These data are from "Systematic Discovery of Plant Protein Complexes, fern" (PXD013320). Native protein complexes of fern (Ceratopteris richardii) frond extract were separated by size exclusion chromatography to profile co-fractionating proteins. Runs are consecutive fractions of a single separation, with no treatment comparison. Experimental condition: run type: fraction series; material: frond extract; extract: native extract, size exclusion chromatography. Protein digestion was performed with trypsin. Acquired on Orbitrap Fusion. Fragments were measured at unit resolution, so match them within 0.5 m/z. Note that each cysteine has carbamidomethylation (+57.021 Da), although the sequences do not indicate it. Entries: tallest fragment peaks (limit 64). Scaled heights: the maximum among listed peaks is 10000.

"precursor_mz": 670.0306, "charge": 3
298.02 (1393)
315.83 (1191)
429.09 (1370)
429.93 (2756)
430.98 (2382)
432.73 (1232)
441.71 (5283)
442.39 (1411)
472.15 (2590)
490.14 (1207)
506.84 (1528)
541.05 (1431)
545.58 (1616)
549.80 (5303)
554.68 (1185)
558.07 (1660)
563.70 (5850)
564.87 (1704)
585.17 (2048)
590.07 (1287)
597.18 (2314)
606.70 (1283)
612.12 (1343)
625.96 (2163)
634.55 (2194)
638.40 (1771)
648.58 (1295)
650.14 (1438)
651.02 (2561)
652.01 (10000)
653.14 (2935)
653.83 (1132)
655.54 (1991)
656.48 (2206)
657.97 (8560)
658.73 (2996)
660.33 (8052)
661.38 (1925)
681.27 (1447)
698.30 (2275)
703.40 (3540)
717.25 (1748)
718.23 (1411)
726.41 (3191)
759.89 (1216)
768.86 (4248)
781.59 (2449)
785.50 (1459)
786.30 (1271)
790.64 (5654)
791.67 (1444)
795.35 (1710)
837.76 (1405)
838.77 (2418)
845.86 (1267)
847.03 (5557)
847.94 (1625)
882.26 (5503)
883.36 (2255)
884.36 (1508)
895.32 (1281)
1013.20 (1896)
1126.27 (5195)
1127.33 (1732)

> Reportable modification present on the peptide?
No modifications to list.

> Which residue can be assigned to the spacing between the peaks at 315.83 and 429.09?
The gap is 113.26, which matches leucine or isoleucine (L/I), residue mass 113.08.

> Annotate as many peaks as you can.
y4+: 472.15
y5+ +I: 585.17
y6+ +L: 698.30
y7+ +S: 785.50
y8+ +P: 882.26
y8++: 441.71
y13++: 726.41
y14++ +Q: 790.64
y15++ +I: 847.03
b3+ +DSL: 315.83
b4+ +I: 429.09
b9+: 1013.20
b10+ +L: 1126.27
b10++: 563.70
b11++ +P: 612.12
b12++ +S: 655.54
b14++ +LI: 768.86
y6-NH3+: 681.27
b3-H2O+: 298.02
b13-H2O++: 703.40
b14-H2O++: 759.89
y8+ M+1: 883.36
b10+ M+1: 1127.33

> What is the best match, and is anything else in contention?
{"DSLIQGFHDLPSLIPDIK": "99%"}

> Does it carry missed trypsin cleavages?
Missed sites: 0.